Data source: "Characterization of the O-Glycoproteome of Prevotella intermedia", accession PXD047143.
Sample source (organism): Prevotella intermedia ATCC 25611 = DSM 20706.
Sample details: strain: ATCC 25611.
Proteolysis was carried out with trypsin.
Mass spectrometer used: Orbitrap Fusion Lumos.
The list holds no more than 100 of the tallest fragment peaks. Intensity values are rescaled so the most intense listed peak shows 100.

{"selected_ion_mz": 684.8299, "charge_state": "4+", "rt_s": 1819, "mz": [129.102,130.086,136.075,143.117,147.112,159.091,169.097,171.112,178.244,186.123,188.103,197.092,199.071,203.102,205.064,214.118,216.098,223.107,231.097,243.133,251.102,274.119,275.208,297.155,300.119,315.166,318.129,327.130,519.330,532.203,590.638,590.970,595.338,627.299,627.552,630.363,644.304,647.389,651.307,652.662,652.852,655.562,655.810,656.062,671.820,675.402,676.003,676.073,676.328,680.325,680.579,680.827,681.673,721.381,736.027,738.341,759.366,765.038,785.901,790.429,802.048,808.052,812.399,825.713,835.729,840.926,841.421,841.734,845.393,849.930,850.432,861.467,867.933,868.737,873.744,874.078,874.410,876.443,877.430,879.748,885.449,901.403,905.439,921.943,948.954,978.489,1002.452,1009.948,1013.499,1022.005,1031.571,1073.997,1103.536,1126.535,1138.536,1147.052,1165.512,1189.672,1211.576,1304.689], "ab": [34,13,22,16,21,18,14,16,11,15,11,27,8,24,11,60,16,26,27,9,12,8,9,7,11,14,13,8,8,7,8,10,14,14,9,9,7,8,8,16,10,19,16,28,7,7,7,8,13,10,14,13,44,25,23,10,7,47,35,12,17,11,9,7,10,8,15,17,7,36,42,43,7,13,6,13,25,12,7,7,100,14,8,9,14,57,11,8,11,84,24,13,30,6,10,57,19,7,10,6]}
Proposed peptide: VNTESYSWAQEHDASLRDQPFKK (prob. 99%)
Chemical formula: C120H178N34O40
Monoisotopic mass: 2735.2940 Da
Share of listed intensity explained: 68%
Bond coverage: 17 of 22
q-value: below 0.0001
Fragment annotation:
129.102 y1-18
130.086 y1-17
136.075 imm. Y
147.112 y1
159.091 imm. W
186.123 a2
188.103 int NT-28
197.092 b2-17
203.102 int TE-28
214.118 b2
216.098 int NT
223.107 int SY-28
231.097 int TE
251.102 int SY
274.119 int SW
275.208 y2
297.155 b3-18
300.119 int TES-18
315.166 b3
318.129 int TES
519.330 y4
590.638 y15^3+
590.970 y15^3+ 13C
595.338 y10^2+
630.363 y5-17
647.389 y5
652.662 y16^3+
652.852 y11^2+
680.325 parent-18^4+
680.579 parent-17^4+
680.827 parent-17^4+ 13C
681.673 y17^3+
721.381 y12^2+
736.027 y18^3+
765.038 y19^3+
785.901 y13^2+
808.052 y20^3+
840.926 y14-18^2+
841.421 y14-17^2+
841.734 y21^3+
849.930 y14^2+
850.432 y14^2+ 13C
876.443 y15-18^2+
879.748 y22^3+
885.449 y15^2+
978.489 y16^2+
1013.499 y17-17^2+
1022.005 y17^2+
1103.536 y18^2+
1138.536 y19-17^2+
1147.052 y19^2+
1189.672 y10
1211.576 y20^2+
1304.689 y11